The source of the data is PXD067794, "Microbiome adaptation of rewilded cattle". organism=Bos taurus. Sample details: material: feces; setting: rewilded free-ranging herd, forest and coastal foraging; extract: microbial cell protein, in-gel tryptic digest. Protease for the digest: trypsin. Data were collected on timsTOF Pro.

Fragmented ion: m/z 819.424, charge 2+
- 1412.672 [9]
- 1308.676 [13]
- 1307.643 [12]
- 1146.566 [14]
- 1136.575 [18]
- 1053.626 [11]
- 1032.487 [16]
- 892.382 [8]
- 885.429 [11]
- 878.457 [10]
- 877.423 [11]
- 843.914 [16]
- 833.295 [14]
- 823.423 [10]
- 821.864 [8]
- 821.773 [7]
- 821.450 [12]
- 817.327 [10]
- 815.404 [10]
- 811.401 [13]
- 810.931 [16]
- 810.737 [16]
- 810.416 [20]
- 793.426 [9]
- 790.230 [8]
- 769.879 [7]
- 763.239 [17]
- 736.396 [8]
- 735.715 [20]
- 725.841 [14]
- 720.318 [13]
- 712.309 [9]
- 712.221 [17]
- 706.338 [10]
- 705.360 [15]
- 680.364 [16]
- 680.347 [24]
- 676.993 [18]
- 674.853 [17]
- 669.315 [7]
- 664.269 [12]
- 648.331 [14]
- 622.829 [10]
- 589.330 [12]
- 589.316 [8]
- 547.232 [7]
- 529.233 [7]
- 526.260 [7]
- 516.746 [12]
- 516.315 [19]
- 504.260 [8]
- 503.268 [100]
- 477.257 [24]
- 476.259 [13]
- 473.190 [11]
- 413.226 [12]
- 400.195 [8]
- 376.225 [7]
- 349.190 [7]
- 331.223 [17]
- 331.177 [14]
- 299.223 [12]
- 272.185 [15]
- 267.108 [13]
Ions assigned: 331.22 [y2], 503.27 [y4], 476.26 [b5], 589.33 [b6], 736.40 [b7], 793.43 [b8], 1307.64 [b13], 885.43 [y8-NH3], 1032.49 [y9-NH3], 516.75 [y9-NH3 2+], 622.83 [y11-NH3 2+], 810.42 [precursor-H2O 2+]
Matches:
#1 GTAFVIFGVQDGDRR	0.75
Observed mass: 1636.833 Da